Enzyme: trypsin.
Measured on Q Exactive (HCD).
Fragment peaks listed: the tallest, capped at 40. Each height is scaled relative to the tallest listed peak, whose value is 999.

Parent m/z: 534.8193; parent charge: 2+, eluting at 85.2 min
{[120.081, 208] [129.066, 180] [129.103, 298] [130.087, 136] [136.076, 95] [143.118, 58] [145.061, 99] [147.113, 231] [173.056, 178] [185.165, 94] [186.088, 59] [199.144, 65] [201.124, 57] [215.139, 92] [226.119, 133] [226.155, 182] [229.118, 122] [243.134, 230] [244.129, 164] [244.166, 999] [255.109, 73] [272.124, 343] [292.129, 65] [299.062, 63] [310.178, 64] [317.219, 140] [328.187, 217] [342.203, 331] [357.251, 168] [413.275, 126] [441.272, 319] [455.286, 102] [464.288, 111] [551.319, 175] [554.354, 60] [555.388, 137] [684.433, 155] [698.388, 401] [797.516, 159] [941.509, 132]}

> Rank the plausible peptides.
* DGVLEVVLPK: very strong, 99%

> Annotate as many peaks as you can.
[(129.10, "y1-H2O"), (130.09, "y1-NH3"), (145.06, "a2"), (147.11, "y1"), (173.06, "b2"), (226.16, "y2-H2O"), (244.13, "a3"), (244.17, "y2"), (272.12, "b3"), (310.18, "int(EVV-H2O)"), (328.19, "int(EVV)"), (342.20, "int(VLE)"), (357.25, "y3"), (441.27, "int(VLEV)"), (555.39, "y5"), (684.43, "y6"), (797.52, "y7")]

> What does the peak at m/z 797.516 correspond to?
The annotation at m/z 797.516 is y7, which stands for the last 7 residues (LEVVLPK), charge 1+.

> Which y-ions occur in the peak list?
y1, y2, y3, y5, y6 and y7.

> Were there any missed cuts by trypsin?
None.

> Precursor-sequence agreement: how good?
Calculated m/z: 534.8186; error: +1.3 ppm.